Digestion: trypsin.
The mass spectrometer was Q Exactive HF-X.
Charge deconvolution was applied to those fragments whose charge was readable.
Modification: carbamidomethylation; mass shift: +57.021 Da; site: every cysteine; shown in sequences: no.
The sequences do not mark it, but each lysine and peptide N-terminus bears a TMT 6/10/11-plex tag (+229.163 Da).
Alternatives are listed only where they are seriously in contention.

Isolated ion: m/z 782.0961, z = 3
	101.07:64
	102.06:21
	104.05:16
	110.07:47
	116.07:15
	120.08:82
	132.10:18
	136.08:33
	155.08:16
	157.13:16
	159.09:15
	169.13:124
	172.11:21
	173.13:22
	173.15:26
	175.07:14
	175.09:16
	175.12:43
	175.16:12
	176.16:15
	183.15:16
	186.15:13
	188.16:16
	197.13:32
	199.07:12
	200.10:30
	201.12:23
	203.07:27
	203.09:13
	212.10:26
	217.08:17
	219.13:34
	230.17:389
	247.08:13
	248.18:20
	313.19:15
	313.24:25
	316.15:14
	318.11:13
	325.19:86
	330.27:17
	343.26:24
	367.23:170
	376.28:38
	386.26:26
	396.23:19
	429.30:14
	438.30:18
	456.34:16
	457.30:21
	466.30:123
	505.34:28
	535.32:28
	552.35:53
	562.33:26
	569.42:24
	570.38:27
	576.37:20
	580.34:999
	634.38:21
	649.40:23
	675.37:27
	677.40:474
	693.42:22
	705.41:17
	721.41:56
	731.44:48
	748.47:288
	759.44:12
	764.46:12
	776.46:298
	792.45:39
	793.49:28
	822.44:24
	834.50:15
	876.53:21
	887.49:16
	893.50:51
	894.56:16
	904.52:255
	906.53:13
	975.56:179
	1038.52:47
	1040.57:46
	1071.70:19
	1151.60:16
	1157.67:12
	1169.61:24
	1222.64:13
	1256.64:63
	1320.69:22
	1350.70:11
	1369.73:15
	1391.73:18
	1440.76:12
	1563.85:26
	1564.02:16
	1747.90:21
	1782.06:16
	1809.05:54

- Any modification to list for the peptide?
  Modifications to report: none.

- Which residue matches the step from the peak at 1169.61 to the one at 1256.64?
  The residue matching the gap of 87.03 is serine (S), residue mass 87.03.

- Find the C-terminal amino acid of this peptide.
  Leucine or isoleucine [L/I].

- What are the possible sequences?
  HVNPVQALSEFKAMDSI
Estimated probability: 99%

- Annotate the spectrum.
  132.10	y1 +I
219.13	y2 +S
893.50	y6
1040.57	y7 +F
1169.61	y8 +E
1256.64	y9 +S
1369.73	y10 +L
1440.76	y11 +A
367.23	b1 +H
466.30	b2 +V
580.34	b3 +N
677.40	b4 +P
776.46	b5 +V
904.52	b6 +Q
975.56	b7 +A
1809.05	b12
201.12	y2-H2O
316.15	y3-H2O
1151.60	y8-H2O
562.33	b3-H2O
759.44	b5-NH3
887.49	b6-NH3
1157.67	b9-H2O
438.30	a2
552.35	a3
649.40	a4
748.47	a5
876.53	a6
169.13	int. PV-CO
172.11	int. QA-CO
175.07	int. DS-CO
175.09	int. AM-CO
197.13	int. PV
199.07	int. SE-H2O
200.10	int. QA
203.07	int. DS
203.09	int. AM
212.10	int. NP
217.08	int. SE
247.08	int. MD
313.19	int. QAL
318.11	int. AMD
325.19	int. PVQ
396.23	int. PVQA
429.30	int. KA
505.34	int. FK
576.37	int. FKA
634.38	int. EFK
675.37	int. KAMD
705.41	int. EFKA
721.41	int. SEFK
101.07	imm. Q
102.06	imm. E
104.05	imm. M
110.07	imm. H
120.08	imm. F
230.17	whole tag

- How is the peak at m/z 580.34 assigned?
  At m/z 580.34: b3, corresponding to the first 3 residues (HVN), charge 1+.